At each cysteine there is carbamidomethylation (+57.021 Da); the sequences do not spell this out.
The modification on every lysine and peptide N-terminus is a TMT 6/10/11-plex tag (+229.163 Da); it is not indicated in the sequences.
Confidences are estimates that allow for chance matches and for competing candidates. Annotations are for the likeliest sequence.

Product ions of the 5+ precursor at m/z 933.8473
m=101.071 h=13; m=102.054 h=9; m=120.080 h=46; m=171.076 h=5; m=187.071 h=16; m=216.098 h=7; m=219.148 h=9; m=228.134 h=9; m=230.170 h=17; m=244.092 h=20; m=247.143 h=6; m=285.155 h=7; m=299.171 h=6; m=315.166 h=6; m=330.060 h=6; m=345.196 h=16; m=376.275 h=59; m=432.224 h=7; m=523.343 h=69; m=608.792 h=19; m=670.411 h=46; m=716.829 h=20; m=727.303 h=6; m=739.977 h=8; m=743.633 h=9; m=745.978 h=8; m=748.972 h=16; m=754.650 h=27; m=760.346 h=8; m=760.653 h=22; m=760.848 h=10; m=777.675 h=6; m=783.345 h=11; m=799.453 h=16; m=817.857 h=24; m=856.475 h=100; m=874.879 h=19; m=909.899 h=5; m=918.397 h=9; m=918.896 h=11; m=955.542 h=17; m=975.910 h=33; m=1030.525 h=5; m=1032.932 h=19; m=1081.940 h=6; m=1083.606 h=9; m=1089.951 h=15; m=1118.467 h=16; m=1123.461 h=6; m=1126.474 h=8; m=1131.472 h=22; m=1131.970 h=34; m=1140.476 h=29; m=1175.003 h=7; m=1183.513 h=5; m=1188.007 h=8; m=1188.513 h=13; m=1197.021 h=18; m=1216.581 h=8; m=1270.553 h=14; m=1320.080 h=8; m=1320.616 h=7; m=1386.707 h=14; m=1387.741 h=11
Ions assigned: 376.28 [y(1)]; 523.34 [y(2)]; 670.41 [y(3)]; 799.45 [y(4)]; 856.48 [y(5)]; 955.54 [y(6)]; 1083.61 [y(7)]; 1386.71 [y(10)]; 345.20 [b(1)]; 1216.58 [b(9)]; 608.79 [b(9)++]; 716.83 [b(11)++]; 760.35 [b(12)++]; 817.86 [b(13)++]; 874.88 [b(14)++]; 918.40 [b(15)++]; 975.91 [b(16)++]; 1032.93 [b(17)++]; 1089.95 [b(18)++]; 1140.48 [b(19)++]; 1197.02 [b(20)++]; 1270.55 [b(21)++]; 1320.08 [b(22)++]; 1131.47 [b(19)-H2O++]; 1131.97 [b(19)-NH3++]; 1188.01 [b(20)-H2O++]; 1188.51 [b(20)-NH3++]; 187.07 [internal DA]; 216.10 [internal NT]; 219.15 [internal FV-CO]; 228.13 [internal VQ]; 244.09 [internal DQ]; 247.14 [internal FV]; 285.16 [internal VQG]; 299.17 [internal QGL]; 432.22 [internal FVQG]; 101.07 [immonium Q]; 102.05 [immonium E]; 120.08 [immonium F]; 230.17 [tag ion]; 760.85 [b(12)++ isotope]; 918.90 [b(15)++ isotope]
Candidates, best first:
1. DYGPRPDADSESDNSDNNTIFVQGLGEGVSTDQVGEFFK, 99%
Modifications: only the fixed ones
Formula: C195[13C]8H304N50[15N]2O74
Theoretical neutral mass: 4664.1832 Da
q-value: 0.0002
Taxon: Rattus norvegicus

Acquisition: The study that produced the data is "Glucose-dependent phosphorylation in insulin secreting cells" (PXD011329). Biological source: Rattus norvegicus. The peptides come from proteins digested with trypsin. Source instrument: LTQ Orbitrap Elite.